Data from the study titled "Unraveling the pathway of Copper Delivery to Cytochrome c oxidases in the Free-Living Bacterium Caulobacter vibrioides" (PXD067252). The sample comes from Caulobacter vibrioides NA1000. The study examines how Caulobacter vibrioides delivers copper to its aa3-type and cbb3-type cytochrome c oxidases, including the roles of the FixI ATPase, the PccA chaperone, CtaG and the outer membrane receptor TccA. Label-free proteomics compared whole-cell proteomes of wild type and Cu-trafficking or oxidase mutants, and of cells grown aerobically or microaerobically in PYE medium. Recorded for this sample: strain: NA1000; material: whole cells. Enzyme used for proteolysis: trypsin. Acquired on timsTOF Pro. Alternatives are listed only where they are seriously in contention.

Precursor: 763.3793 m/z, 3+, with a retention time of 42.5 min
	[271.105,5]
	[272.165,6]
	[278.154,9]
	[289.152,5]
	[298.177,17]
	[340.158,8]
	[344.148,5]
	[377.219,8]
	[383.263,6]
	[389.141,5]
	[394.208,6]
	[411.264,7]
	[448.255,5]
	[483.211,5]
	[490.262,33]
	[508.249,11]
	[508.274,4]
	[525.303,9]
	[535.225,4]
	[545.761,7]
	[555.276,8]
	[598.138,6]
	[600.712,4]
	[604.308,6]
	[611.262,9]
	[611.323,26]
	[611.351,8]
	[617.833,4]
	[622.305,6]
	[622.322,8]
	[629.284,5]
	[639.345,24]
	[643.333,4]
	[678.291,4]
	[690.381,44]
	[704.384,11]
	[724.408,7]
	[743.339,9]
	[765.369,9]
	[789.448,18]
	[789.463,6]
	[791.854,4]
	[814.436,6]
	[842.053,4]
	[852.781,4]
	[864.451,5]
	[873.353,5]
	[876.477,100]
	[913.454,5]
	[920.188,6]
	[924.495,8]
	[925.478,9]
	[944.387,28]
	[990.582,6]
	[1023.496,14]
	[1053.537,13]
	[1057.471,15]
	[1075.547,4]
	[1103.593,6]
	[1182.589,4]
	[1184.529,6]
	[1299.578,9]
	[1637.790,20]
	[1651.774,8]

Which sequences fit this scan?
EEELQDEALQNISVTVSEVR (confidence 0.99)

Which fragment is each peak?
483.21 = b4-18; 490.26 = y4; 611.26 = b5-18; 629.28 = b5; 690.38 = y6; 789.45 = y7; 873.35 = b7; 876.48 = y8; 944.39 = b8; 1057.47 = b9; 1103.59 = y10; 1299.58 = b11

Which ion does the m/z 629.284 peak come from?
Ion: b5. m/z: 629.284. Corresponds to the first 5 residues (EEELQ), charge 1+.

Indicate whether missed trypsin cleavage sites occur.
Missed sites: 0.